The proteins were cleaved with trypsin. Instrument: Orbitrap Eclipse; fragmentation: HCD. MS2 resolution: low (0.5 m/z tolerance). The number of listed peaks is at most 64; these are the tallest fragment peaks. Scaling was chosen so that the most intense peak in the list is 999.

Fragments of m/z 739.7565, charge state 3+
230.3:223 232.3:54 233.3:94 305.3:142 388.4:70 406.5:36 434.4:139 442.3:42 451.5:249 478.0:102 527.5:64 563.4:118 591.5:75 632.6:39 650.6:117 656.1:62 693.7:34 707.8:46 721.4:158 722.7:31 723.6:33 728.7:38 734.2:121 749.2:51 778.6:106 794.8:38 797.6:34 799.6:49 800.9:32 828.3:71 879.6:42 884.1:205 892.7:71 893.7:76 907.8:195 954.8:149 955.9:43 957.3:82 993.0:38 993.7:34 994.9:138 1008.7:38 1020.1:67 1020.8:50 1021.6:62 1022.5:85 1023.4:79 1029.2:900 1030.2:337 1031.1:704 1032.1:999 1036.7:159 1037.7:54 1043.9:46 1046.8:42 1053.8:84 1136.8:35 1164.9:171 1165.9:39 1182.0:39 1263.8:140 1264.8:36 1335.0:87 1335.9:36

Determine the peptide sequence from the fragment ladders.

A neutral mass of 2216.248 Da follows from the precursor at m/z 739.7565 with charge 3+.

y ions: C-terminus first, starting mass water plus a proton (19.018):
y1 451.5: +432.5 = K(+304.21)
y3 954.8: +503.3 = a gap, perhaps A + K(+304.21)
y4 1053.8: +99.0 = V
y5 1182.0: +128.2 = Q
Last y -> MH+ (whole peptide): 1035.3 = a gap of unknown composition

b series, read from the N-terminus, starting from a proton (1.007):
b1 434.4: +433.4 = E with the terminal +304.21
b2 563.4: +129.0 = E
b3 650.6: +87.2 = S
b? 778.6: +128.0 = a gap, perhaps Q, or A + G
b? 907.8: +129.2 = E
b? 1036.7: +128.9 = E
b? 1263.8: +227.1 = a gap, perhaps A + R, or L/I + N, or Q + V
b? 1335.0: +71.2 = A
From the last b ion to the whole peptide (MH+, less water): 864.2 = perhaps K(+304.21) + K(+304.21)

Between the cleavages of b 1335.0 and y 451.5, by the precursor mass: 431.8 = K(+304.21)

From these steps alone: [TMTpro]-EES{128.0}EEQVAK[TMTpro]K[TMTpro].

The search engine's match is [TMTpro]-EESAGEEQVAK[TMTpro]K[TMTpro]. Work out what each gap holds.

- AG: calculated 128.059, observed 128.0
The peptide's calculated mass is 2216.247 Da.

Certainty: 99%
Fragment ions:
451.5: y1
954.8: y3
478.0: y3++
1053.8: y4
527.5: y4++
1182.0: y5
656.1: y6++
749.2: y8++
828.3: y10++
892.7: y11++
434.4: b1
563.4: b2
650.6: b3
778.6: b5
907.8: b6
1036.7: b7
1263.8: b9
1335.0: b10
406.5: a1
1164.9: b8 or y5-NH3
734.2: parent-H2O+++
955.9: y3 isotope
1037.7: b7 isotope
1264.8: b9 isotope
1335.9: b10 isotope